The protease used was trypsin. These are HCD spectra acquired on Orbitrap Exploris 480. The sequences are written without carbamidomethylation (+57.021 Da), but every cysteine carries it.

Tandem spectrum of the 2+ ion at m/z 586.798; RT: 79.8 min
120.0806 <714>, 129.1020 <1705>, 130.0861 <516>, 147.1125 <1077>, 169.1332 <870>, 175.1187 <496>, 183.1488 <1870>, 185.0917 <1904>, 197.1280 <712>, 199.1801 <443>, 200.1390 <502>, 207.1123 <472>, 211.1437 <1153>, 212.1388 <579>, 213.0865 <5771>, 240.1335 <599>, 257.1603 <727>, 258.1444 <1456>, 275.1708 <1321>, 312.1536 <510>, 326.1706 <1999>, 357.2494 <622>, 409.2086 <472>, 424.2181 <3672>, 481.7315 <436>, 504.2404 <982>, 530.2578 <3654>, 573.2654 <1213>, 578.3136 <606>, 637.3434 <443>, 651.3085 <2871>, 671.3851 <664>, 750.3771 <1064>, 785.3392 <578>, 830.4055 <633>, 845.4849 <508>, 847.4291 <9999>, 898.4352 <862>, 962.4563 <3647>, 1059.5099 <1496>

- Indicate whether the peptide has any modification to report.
  None.

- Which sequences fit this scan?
  1. LPDPVFNDQK (99%)

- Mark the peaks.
  120.0806 F immonium | 129.1020 y1-H2O | 130.0861 y1-NH3 | 147.1125 y1 | 169.1332 int(PV-CO) | 183.1488 a2 | 185.0917 int(PD-CO) | 197.1280 int(PV) | 211.1437 b2 | 213.0865 int(PD) | 257.1603 y2-H2O | 258.1444 y2-NH3 | 275.1708 y2 | 312.1536 int(DPV) | 326.1706 b3 | 409.2086 int(PDPV) | 424.2181 y7++ | 481.7315 y8++ | 504.2404 y4 | 530.2578 y9++ | 573.2654 int(PVFND) | 651.3085 y5 | 750.3771 y6 | 830.4055 y7-NH3 | 847.4291 y7 | 898.4352 b8 | 962.4563 y8 | 1059.5099 y9